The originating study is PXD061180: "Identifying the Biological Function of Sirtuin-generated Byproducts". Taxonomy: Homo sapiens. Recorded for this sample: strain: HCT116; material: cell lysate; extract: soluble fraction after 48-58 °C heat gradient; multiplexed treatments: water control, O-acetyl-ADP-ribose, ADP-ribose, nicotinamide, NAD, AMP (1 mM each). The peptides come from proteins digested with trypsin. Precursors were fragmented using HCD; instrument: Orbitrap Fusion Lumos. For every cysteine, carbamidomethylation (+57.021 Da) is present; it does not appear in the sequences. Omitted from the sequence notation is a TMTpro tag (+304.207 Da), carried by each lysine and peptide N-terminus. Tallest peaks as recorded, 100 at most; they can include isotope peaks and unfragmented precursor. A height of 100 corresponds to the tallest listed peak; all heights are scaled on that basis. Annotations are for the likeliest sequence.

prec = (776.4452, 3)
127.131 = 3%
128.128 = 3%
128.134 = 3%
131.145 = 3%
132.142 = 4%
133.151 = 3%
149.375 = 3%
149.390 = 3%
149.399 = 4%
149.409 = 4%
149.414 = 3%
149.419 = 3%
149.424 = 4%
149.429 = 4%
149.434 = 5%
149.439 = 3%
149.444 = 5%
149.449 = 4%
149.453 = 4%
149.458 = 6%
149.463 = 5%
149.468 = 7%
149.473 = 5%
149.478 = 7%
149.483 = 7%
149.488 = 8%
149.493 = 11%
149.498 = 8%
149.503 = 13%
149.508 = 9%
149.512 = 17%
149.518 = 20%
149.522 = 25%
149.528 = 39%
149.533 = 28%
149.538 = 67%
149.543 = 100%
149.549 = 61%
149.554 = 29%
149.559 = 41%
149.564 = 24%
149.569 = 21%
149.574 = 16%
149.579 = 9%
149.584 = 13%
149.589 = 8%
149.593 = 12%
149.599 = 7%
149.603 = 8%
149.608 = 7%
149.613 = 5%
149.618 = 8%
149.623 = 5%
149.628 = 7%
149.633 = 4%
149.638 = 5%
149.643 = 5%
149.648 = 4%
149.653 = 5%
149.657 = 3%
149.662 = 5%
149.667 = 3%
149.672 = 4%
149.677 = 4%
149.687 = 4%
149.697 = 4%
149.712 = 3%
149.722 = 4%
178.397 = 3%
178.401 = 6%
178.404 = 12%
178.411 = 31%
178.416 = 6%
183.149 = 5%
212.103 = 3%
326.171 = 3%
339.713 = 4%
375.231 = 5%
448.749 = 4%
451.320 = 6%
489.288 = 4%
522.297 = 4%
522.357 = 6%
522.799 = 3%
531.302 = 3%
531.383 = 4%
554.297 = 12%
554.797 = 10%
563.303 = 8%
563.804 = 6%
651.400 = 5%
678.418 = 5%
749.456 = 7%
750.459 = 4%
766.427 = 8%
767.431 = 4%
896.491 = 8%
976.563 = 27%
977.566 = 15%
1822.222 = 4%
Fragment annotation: 451.320 -> y(1), 522.357 -> y(2), 651.400 -> y(3), 766.427 -> y(4), 976.563 -> y(6), 531.383 -> b(2), 678.418 -> b(3), 749.456 -> b(4), 896.491 -> b(5), 127.131 -> reporter ion, 128.128 -> reporter ion, 128.134 -> reporter ion, 131.145 -> reporter ion, 132.142 -> reporter ion, 133.151 -> reporter ion, 750.459 -> b(4)+i, 767.431 -> y(4)+i, 977.566 -> y(6)+i
Top candidate: LIM(ox)AM(ox)QTLIPIDEAK
Posterior probability: 90%
Also possible: nothing close
PTMs: oxidation on M3 and oxidation on M5 | Protein match: Importin-4 (IPO4, Q8TEX9) | Taxon: Homo sapiens | Observed mass: 2326.314 Da | Residues the ladder does not order: L1-I2, Q6-I9, P10-I11